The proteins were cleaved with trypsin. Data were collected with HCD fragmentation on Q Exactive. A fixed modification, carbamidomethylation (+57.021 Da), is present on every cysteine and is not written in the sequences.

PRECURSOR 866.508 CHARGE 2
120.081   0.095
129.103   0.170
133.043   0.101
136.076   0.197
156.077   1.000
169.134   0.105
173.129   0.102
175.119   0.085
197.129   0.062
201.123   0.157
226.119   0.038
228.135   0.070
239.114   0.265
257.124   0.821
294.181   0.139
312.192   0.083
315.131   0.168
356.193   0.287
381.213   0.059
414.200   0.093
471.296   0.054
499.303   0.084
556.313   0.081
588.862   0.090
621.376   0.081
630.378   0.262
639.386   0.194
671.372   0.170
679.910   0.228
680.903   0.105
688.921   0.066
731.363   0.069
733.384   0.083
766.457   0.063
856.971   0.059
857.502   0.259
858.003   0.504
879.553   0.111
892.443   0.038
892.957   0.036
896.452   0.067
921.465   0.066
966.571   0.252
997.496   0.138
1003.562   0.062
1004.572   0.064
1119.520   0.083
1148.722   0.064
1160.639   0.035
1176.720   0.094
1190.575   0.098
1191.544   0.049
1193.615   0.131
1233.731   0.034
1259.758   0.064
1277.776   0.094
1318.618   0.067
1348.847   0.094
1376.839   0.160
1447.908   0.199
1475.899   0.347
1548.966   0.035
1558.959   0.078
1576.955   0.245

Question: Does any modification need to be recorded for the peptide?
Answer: No.

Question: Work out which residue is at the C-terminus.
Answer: Histidine (H).

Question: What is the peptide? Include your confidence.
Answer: QTLRPIGISPITVVTH (confident)

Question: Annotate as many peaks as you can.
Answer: 156.08 = y(1), 257.12 = y(2), 356.19 = y(3), 556.31 = y(5), 1233.73 = y(12), 499.30 = b(4), 766.46 = b(7), 879.55 = b(8), 966.57 = b(9), 1176.72 = b(11), 588.86 = b(11)(2+), 1277.78 = b(12), 639.39 = b(12)(2+), 1376.84 = b(13), 688.92 = b(13)(2+), 1475.90 = b(14), 1576.96 = b(15), 239.11 = y(2)-H2O, 1259.76 = b(12)-H2O, 630.38 = b(12)-H2O(2+), 679.91 = b(13)-H2O(2+), 1558.96 = b(15)-H2O, 1148.72 = a(11), 1348.85 = a(13), 1447.91 = a(14), 1548.97 = a(15), 857.50 = prec-H2O(2+), 858.00 = prec-NH3(2+), 173.13 = internal IS-CO, 201.12 = internal IS, 294.18 = internal PIT-H2O, 312.19 = internal PIT

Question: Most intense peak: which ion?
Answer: The ion y(1) gives the peak at m/z 156.077; it corresponds to the last residue (H), charge 1+.